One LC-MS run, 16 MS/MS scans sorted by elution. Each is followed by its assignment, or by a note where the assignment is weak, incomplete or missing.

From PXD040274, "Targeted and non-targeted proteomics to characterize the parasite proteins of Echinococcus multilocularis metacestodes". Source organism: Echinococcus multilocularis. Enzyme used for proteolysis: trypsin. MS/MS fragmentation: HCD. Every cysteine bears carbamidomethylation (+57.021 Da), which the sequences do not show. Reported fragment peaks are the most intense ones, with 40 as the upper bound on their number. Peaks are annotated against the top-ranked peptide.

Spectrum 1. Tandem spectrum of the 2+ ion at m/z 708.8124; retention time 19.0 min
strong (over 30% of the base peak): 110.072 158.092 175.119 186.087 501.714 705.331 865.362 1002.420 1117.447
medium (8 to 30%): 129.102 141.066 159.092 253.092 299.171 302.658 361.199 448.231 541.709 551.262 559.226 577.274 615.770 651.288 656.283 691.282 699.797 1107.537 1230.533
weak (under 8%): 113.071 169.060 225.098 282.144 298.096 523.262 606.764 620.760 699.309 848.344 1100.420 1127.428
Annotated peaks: 175.119 (y1), 361.199 (y2), 448.231 (y3), 577.274 (y4), 705.331 (y5), 865.362 (y6), 1002.420 (y7), 501.714 (y7^2), 1117.447 (y8), 559.226 (y8^2), 1230.533 (y9), 615.770 (y9^2), 651.288 (y10^2), 186.087 (b2), 299.171 (b3), 551.262 (b5), 1100.420 (y8-17), 606.764 (y9-18^2), 169.060 (b2-17), 282.144 (b3-17), 158.092 (a2), 523.262 (a5), 699.309 (precursor-18^2), 699.797 (precursor-17^2), 225.098 (DH-28 internal), 253.092 (DH internal), 298.096 (HC internal), 110.072 (immonium H), 159.092 (immonium W)
Putative peptide: NAIDHCQESWR with an M+1 precursor
Confidence: near certain, 99%
Taxon: Echinococcus multilocularis | Observed mass: 1415.610 Da (M+1 peak)

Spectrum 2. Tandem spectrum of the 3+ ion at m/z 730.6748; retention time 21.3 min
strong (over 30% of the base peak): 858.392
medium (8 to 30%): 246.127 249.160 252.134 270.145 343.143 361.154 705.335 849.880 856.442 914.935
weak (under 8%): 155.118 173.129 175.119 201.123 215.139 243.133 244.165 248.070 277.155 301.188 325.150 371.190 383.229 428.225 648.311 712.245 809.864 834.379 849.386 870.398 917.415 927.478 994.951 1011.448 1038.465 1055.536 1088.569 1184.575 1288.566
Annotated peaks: 175.119 (y1), 705.335 (y6), 834.379 (y7), 1288.566 (y11), 809.864 (y14^2), 858.392 (y15^2), 914.935 (y16^2), 994.951 (y17^2), 1038.465 (y18^2), 201.123 (b2), 361.154 (b3), 849.386 (y15-18^2), 849.880 (y15-17^2), 343.143 (b3-18), 173.129 (a2), 248.070 (SC internal), 371.190 (PSSV internal), 428.225 (PSSR internal)
Putative peptide: LSCIPSSRPNNEEPSSVCR with an M+1 precursor
Confidence: near certain, 99%
Taxon: Echinococcus multilocularis | Observed mass: 2189.003 Da (M+1 peak)

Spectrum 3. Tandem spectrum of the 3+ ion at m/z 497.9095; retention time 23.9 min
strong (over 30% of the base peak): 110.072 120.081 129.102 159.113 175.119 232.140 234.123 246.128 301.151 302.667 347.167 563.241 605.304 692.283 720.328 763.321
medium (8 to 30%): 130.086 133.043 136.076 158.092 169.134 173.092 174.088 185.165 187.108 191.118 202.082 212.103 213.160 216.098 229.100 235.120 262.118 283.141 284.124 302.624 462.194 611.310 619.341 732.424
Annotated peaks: 175.119 (y1), 232.140 (y2), 347.167 (y3), 174.088 (y3^2), 462.194 (y4), 563.241 (y5), 692.283 (y6), 763.321 (y7), 202.082 (b2), 301.151 (b3), 158.092 (y1-17), 283.141 (b3-18), 284.124 (b3-17), 611.310 (b6-18), 159.113 (SV-28 internal), 185.165 (VL-28 internal), 187.108 (SV internal), 213.160 (VL internal), 216.098 (TN internal)
Putative peptide: NSVLTNVAETDDGR with an M+1 precursor
Confidence: near certain, 99%
Observed mass: 1490.707 Da (M+1 peak)

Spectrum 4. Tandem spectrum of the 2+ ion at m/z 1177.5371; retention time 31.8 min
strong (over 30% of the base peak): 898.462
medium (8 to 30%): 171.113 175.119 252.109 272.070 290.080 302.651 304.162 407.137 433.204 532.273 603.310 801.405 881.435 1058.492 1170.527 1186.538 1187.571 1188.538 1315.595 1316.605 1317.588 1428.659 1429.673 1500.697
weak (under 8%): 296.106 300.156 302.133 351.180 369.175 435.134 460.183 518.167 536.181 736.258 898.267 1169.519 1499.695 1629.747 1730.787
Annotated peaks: 175.119 (y1), 304.162 (y2), 433.204 (y3), 532.273 (y4), 603.310 (y5), 801.405 (y7), 898.462 (y8), 1058.492 (y9), 1315.595 (y11), 171.113 (b2), 300.156 (b3), 460.183 (b4), 881.435 (y8-17), 1169.519 (y10-17), 272.070 (EC-18 internal), 290.080 (EC internal), 302.133 (TEA internal), 1170.527 (y10-17 M+1), 1316.605 (y11 M+1)
Putative peptide: AVECYTEALEQCPPTAVEER with an M+2 precursor
Confidence: near certain, 99%
Taxon: Echinococcus multilocularis | Observed mass: 2353.060 Da (M+2 peak)

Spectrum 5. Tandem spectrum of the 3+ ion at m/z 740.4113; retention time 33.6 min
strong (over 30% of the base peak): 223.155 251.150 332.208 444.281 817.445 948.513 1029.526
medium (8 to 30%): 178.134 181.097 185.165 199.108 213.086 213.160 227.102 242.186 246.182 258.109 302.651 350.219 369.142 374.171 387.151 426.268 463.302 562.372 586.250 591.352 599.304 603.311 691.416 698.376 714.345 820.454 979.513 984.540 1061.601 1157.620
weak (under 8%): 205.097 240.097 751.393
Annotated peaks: 246.182 (y2), 444.281 (y4), 591.352 (y5), 817.445 (y7), 1029.526 (y9), 1157.620 (y10), 984.540 (y17^2), 251.150 (b2), 350.219 (b3), 463.302 (b4), 562.372 (b5), 691.416 (b6), 820.454 (b7), 948.513 (b8), 1061.601 (b9), 426.268 (y4-18), 332.208 (b3-18), 223.155 (a2), 181.097 (PT-18 internal), 185.165 (LV-28 internal), 199.108 (PT internal), 213.086 (PD internal), 213.160 (LV internal), 227.102 (PE internal), 240.097 (EQ-18 internal), 242.186 (IK internal), 258.109 (EQ internal), 369.142 (EEQ-18 internal), 374.171 (PEF internal), 387.151 (EEQ internal), 586.250 (PDPEF internal)
Putative peptide: HLVLVEEQIKPDPEFPTVK with an M+1 precursor
Confidence: near certain, 99%
Taxon: Echinococcus multilocularis | Observed mass: 2218.212 Da (M+1 peak)

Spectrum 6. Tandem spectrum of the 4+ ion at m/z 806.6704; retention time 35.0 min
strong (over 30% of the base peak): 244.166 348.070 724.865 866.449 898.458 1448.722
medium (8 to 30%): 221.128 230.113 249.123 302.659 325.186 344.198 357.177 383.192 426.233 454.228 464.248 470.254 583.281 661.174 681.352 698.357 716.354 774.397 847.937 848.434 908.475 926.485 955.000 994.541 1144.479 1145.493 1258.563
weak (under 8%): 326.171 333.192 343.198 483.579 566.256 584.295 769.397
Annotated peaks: 464.248 (y4), 698.357 (y6), 769.397 (y7), 866.449 (y8), 994.541 (y9), 1448.722 (y13), 724.865 (y13^2), 483.579 (y13^3), 774.397 (y14^2), 847.937 (y15^2), 898.458 (y16^2), 955.000 (y17^2), 230.113 (b2), 343.198 (b3), 926.485 (b10), 848.434 (y8-18), 716.354 (y13-17^2), 325.186 (b3-18), 326.171 (b3-17), 383.192 (b4-17), 454.228 (b5-17), 681.352 (b7-18), 908.475 (b10-18), 221.128 (TF-28 internal), 249.123 (TF internal), 344.198 (FVP internal), 357.177 (GALD internal), 583.281 (PENNK internal)
Putative peptide: QTIGALDLGGASTQITFVPENNKPAPHTSTR with an M+2 precursor
Confidence: very likely, 90%
Observed mass: 3222.652 Da (M+2 peak)

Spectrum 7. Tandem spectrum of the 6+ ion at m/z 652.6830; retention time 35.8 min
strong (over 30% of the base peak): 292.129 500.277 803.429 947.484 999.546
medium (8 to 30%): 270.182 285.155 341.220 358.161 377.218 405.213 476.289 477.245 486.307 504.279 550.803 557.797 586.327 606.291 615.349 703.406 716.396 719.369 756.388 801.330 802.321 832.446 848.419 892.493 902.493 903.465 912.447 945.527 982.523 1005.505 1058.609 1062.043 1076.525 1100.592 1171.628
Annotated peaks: 486.307 (y4), 615.349 (y5), 716.396 (y6), 803.429 (y7), 902.493 (y8), 999.546 (y9), 500.277 (y9^2), 1100.592 (y10), 550.803 (y10^2), 1171.628 (y11), 586.327 (y11^2), 292.129 (b3), 405.213 (b4), 504.279 (b5), 982.523 (y9-17), 377.218 (a4), 476.289 (a5), 270.182 (GLV internal), 341.220 (AGLV internal)
Putative peptide: YAGLVLSVNEIHRDDNDKISSISVIATPVSTENKPK with an M+1 precursor
Confidence: very likely, 85%
Taxon: Echinococcus multilocularis | Observed mass: 3910.054 Da (M+1 peak)

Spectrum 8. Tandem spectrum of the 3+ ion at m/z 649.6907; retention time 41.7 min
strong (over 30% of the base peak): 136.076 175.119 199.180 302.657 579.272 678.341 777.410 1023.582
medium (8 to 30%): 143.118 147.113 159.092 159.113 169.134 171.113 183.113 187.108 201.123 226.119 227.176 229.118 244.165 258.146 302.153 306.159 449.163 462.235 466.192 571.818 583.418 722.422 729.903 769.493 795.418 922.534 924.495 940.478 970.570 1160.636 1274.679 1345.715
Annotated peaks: 175.119 (y1), 722.422 (y6), 922.534 (y8), 1023.582 (y9), 1160.636 (y10), 1274.679 (y11), 1345.715 (y12), 729.903 (y13^2), 795.418 (y14^2), 187.108 (b2), 462.235 (b9^2), 571.818 (y10-18^2), 226.119 (b3-18), 159.113 (a2), 258.146 (SGL internal), 302.153 (GLM internal)
Putative peptide: VSGLMLANHTSISSLFLR with an M+1 precursor
Confidence: near certain, 99%
Taxon: Echinococcus multilocularis | Observed mass: 1946.050 Da (M+1 peak)

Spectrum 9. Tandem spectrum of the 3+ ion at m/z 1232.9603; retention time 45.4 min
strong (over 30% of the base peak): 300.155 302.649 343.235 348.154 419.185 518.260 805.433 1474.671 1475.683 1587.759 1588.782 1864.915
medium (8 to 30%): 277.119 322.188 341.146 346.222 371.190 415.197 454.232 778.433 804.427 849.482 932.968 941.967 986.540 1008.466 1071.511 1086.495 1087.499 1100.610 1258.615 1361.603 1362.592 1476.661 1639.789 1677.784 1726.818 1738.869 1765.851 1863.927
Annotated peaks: 343.235 (y3), 1008.466 (y8), 1258.615 (y10), 1588.782 (y27^2), 300.155 (b3), 518.260 (b5), 1361.603 (b12), 1474.671 (b13), 1587.759 (b14), 1863.927 (y16-18), 1864.915 (y16-17), 932.968 (y16-17^2), 1765.851 (b31-17^2), 322.188 (AHL internal), 341.146 (PEN internal), 348.154 (AEF internal), 1475.683 (b13 M+1)
Putative peptide: VAEFAYEEDVAHLIPKPENLVAHIQDQMYVPK with an M+3 precursor
Confidence: likely, 75%
Not ruled out: VAEFAYEEDVAHLIPKPEN[+0.9840]LVAHIQDQMYVPK with an M+2 precursor - long shot, 15%
Taxon: Echinococcus multilocularis | Observed mass: 3695.859 Da (M+3 peak)

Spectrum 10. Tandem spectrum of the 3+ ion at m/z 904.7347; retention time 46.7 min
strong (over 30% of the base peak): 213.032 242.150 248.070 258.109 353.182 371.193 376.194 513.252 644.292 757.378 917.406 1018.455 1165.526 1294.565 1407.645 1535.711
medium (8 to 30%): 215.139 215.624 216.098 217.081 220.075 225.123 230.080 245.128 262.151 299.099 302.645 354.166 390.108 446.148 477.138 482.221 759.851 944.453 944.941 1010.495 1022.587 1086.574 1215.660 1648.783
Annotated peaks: 262.151 (y2), 376.194 (y3), 513.252 (y4), 644.292 (y5), 757.378 (y6), 917.406 (y7), 1018.455 (y8), 1165.526 (y9), 1294.565 (y10), 1407.645 (y11), 1535.711 (y12), 1648.783 (y13), 248.070 (b2), 477.138 (b4), 245.128 (y2-17), 759.851 (y12-17^2), 944.453 (y15-18^2), 944.941 (y15-17^2), 220.075 (a2), 217.081 (SE internal), 242.150 (IQ internal), 258.109 (QE internal), 353.182 (EIQ-18 internal), 371.193 (EIQ internal), 390.108 (CND internal), 446.148 (NDSE internal)
Putative peptide: SCNDSEIQEIQLEFTCLMHNSR with an M+1 precursor
Confidence: near certain, 98%
Taxon: Echinococcus multilocularis | Observed mass: 2711.182 Da (M+1 peak)

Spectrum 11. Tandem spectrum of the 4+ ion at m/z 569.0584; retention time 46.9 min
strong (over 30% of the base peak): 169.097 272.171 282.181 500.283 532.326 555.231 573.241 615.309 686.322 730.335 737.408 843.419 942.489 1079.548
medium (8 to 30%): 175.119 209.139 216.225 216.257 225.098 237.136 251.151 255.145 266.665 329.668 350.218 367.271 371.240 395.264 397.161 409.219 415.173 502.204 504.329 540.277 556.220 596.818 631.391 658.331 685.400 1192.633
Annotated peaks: 175.119 (y1), 272.171 (y2), 371.240 (y3), 500.283 (y4), 615.309 (y5), 730.335 (y6), 843.419 (y7), 942.489 (y8), 1079.548 (y9), 540.277 (y9^2), 1192.633 (y10), 596.818 (y10^2), 737.408 (y13^2), 415.173 (b3), 502.204 (b4), 573.241 (b5), 686.322 (b6), 255.145 (y2-17), 397.161 (b3-18), 555.231 (b5-18), 556.220 (b5-17), 658.331 (a6), 169.097 (PA internal), 209.139 (HV-28 internal), 225.098 (HS internal), 237.136 (HV internal), 251.151 (LH internal), 282.181 (IPA internal), 350.218 (LHV internal), 395.264 (AIIP internal), 409.219 (HSAI internal), 532.326 (PAILH internal), 631.391 (PAILHV internal)
Putative peptide: NYHSAIIPAILHVLDDEVPR with an M+1 precursor
Confidence: near certain, 99%
Taxon: Echinococcus multilocularis | Observed mass: 2272.204 Da (M+1 peak)

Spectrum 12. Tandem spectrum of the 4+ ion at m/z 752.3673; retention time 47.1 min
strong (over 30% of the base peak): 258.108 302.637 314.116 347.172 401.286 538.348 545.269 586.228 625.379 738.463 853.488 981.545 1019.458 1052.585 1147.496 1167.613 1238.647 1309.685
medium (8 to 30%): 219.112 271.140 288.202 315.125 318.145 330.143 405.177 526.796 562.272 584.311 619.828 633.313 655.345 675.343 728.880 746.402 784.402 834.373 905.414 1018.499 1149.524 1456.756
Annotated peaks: 288.202 (y2), 401.286 (y3), 538.348 (y4), 625.379 (y5), 738.463 (y6), 853.488 (y7), 981.545 (y8), 1052.585 (y9), 526.796 (y9^2), 1167.613 (y10), 584.311 (y10^2), 1238.647 (y11), 619.828 (y11^2), 1309.685 (y12), 655.345 (y12^2), 1456.756 (y13), 728.880 (y13^2), 784.402 (y14-18^2), 314.116 (b3-18), 586.228 (b6-18), 1147.496 (b11-18), 219.112 (FA internal), 258.108 (AAD internal), 405.177 (FAAD internal), 562.272 (PHAQQ internal)
Putative peptide: EAMSNAPHAQQLAAQ[+0.9840]FAADAQDISHLLR with an M+1 precursor
Confidence: toss-up, 40%
Not ruled out: EAMSNAPHAQQLAAQFAADAQDISHLLR with an M+2 precursor - long shot, 20%; EAMSN[+0.9840]APHAQQLAAQFAADAQDISHLLR with an M+1 precursor - long shot, 10%; EAMSNAPHAQQ[+0.9840]LAAQFAADAQDISHLLR with an M+1 precursor - long shot, 10%
Observed mass: 3005.440 Da (M+1 peak)

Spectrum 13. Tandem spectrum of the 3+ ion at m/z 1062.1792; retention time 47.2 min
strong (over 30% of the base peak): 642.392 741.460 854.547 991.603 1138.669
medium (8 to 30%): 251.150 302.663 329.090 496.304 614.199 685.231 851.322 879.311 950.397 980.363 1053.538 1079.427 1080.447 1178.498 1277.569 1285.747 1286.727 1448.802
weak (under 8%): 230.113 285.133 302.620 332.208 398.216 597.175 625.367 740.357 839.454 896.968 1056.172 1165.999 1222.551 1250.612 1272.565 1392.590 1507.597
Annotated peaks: 642.392 (y6), 741.460 (y7), 854.547 (y8), 991.603 (y9), 496.304 (y9^2), 1138.669 (y10), 1285.747 (y11), 1448.802 (y12), 839.454 (y14^2), 896.968 (y15^2), 1053.538 (y18^2), 329.090 (b3), 614.199 (b6), 685.231 (b7), 879.311 (b9), 980.363 (b10), 1079.427 (b11), 1178.498 (b12), 1277.569 (b13), 1392.590 (b14), 950.397 (b18^2), 1165.999 (b21^2), 1222.551 (b22^2), 625.367 (y6-17), 597.175 (b6-17), 851.322 (a9), 1056.172 (precursor-18^3), 230.113 (TQ internal), 251.150 (HL internal), 285.133 (FH internal), 398.216 (FHL internal)
Putative peptide: CQ[-17.0265]GGNNAGHTVVVDDTQYFFHLVPSGIIR
Confidence: long shot, 35%
Not ruled out: CQGGN[-17.0265]NAGHTVVVDDTQYFFHLVPSGIIR - long shot, 20%; CQGGNN[-17.0265]AGHTVVVDDTQYFFHLVPSGIIR - long shot, 20%
Observed mass: 3183.516 Da

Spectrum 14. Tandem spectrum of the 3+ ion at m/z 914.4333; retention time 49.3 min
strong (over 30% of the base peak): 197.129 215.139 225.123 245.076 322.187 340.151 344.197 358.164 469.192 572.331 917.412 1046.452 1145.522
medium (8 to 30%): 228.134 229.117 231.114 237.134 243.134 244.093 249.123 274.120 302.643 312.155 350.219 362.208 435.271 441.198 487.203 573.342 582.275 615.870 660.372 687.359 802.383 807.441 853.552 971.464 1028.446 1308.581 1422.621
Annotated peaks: 322.187 (y2), 435.271 (y3), 572.331 (y4), 687.359 (y5), 802.383 (y6), 917.412 (y7), 1046.452 (y8), 1145.522 (y9), 1308.581 (y10), 1422.621 (y11), 243.134 (b2), 358.164 (b3), 487.203 (b4), 1028.446 (y8-18), 225.123 (b2-18), 340.151 (b3-18), 469.192 (b4-18), 582.275 (b5-18), 215.139 (a2), 228.134 (LN internal), 229.117 (LD internal), 231.114 (FT-18 internal), 244.093 (NE internal), 245.076 (DE internal), 249.123 (FT internal), 344.197 (LFT-18 internal), 362.208 (LFT internal)
Putative peptide: ELDELFTLLNENYVEDDDHIFR with an M+2 precursor
Confidence: near certain, 98%
Taxon: Echinococcus multilocularis | Observed mass: 2740.278 Da (M+2 peak)

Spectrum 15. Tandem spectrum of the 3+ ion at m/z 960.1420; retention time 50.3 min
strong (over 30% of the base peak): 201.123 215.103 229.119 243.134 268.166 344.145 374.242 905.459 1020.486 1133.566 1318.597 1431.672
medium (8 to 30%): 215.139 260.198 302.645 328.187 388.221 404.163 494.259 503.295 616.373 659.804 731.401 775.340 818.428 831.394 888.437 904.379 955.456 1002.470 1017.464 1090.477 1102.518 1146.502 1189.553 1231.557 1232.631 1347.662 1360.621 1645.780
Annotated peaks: 260.198 (y2), 374.242 (y3), 616.373 (y5), 731.401 (y6), 818.428 (y7), 905.459 (y8), 1020.486 (y9), 1133.566 (y10), 1232.631 (y11), 1347.662 (y12), 1090.477 (b9), 1189.553 (b10), 1318.597 (b11), 659.804 (b11^2), 1431.672 (b12), 1645.780 (b14), 888.437 (y8-17), 1002.470 (y9-18), 268.166 (b3-18), 201.123 (VE-28 internal), 215.103 (VD internal), 215.139 (TL internal), 229.119 (VE internal), 243.134 (LE internal), 328.187 (LVD internal)
Putative peptide: ATLEEFFDHVELVDVLDSSDLENLK with an M+1 precursor
Confidence: near certain, 99%
Taxon: Echinococcus multilocularis | Observed mass: 2877.404 Da (M+1 peak)

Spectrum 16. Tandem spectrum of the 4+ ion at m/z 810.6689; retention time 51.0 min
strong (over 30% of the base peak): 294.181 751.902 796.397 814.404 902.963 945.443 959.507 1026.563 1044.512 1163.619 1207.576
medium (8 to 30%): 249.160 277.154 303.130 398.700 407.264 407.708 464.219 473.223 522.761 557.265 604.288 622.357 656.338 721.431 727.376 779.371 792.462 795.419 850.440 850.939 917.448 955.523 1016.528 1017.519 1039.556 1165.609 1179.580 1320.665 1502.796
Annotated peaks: 294.181 (y2), 407.264 (y3), 622.357 (y5), 721.431 (y6), 792.462 (y7), 955.523 (y8), 1026.563 (y9), 1163.619 (y10), 1502.796 (y13), 751.902 (y13^2), 795.419 (y14^2), 902.963 (y16^2), 959.507 (y17^2), 557.265 (b5), 656.338 (b6), 727.376 (b7), 814.404 (b8), 407.708 (b8^2), 945.443 (b9), 473.223 (b9^2), 1044.512 (b10), 522.761 (b10^2), 1207.576 (b11), 604.288 (b11^2), 1320.665 (b12), 277.154 (y2-17), 850.440 (y15-18^2), 850.939 (y15-17^2), 796.397 (b8-18), 398.700 (b8-18^2), 464.219 (b9-18^2), 917.448 (a9), 1179.580 (a11), 303.130 (SQS internal)
Putative peptide: ARDDVVASMVYLISQSPELHAYAVSQLFK with an M+2 precursor
Confidence: near certain, 98%
Taxon: Echinococcus multilocularis | Observed mass: 3238.646 Da (M+2 peak)